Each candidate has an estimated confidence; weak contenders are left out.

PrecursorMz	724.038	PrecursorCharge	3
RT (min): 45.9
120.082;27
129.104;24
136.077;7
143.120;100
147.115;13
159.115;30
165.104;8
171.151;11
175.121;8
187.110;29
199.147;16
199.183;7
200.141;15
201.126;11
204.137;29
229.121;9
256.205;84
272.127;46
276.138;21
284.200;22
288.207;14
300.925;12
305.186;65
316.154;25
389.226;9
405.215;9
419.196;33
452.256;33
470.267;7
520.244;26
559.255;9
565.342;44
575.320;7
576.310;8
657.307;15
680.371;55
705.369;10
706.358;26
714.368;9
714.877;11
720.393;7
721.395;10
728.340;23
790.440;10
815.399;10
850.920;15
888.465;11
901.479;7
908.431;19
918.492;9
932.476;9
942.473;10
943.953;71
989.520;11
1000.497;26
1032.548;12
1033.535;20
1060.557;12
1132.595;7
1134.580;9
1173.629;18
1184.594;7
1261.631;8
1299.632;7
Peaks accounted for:
- a1, 143.120
- y1, 175.121
- a2, 256.205
- b2, 284.200
- y3, 405.215
- b4-H2O, 452.256
- b4, 470.267
- y4, 520.244
- y5, 657.307
- y12-H2O++, 705.369
- y12++, 714.368
- y6, 728.340
- y14++, 815.399
- y15++, 850.920
- y16++, 908.431
- y8, 942.473
- y17++, 943.953
- y18++, 1000.497
- y10, 1184.594
- y11, 1299.632
Putative IDs:
* [Carbamidomethyl]-ILADASDKDLETIAHDTER, probability 70%

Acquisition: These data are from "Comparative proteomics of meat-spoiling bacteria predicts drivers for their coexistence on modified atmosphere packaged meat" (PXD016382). Conditions of this sample: material: bacterial cells; medium: meat simulation medium; time: exponential growth phase. The proteins were cleaved with trypsin. Peptides were fragmented with HCD and the spectra were recorded on Q Exactive HF-X.